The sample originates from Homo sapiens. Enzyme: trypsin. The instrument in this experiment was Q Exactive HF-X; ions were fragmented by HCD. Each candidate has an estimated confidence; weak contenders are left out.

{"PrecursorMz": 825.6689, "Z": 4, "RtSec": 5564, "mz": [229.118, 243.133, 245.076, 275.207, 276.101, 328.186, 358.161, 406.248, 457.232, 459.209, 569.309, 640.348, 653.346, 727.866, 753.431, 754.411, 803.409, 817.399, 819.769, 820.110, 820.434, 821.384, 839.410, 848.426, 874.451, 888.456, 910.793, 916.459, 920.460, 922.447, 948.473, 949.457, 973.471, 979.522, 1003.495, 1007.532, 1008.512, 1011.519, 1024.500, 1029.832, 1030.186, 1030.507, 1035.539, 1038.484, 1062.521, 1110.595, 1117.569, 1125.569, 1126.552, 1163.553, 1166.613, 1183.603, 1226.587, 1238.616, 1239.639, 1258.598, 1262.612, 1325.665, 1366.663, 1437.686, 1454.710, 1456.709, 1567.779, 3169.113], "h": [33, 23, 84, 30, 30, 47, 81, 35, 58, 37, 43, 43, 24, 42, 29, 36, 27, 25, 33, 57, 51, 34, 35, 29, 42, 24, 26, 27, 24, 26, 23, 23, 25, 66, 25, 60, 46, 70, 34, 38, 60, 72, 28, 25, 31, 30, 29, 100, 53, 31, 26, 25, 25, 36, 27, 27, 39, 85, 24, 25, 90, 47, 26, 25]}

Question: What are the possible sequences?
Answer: VLDELTLSKTDLEM[Oxidation]QIESLNEELAYMKK, firm, 99%

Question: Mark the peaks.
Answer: y2 275.207 | y3 406.248 | y4 569.309 | y5 640.348 | y6 753.431 | y8 1011.519 | y9 1125.569 | y11 1325.665 | y12 1454.710 | y12^2+ 727.866 | y13 1567.779 | y14^2+ 848.426 | y21^2+ 1258.598 | y21^3+ 839.410 | y23^3+ 910.793 | y24^3+ 948.473 | y26^3+ 1029.832 | b3 328.186 | b4 457.232 | y12-17 1437.686 | b6-18 653.346 | int LDE 358.161 | int DELT 459.209

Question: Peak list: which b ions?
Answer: b3 and b4.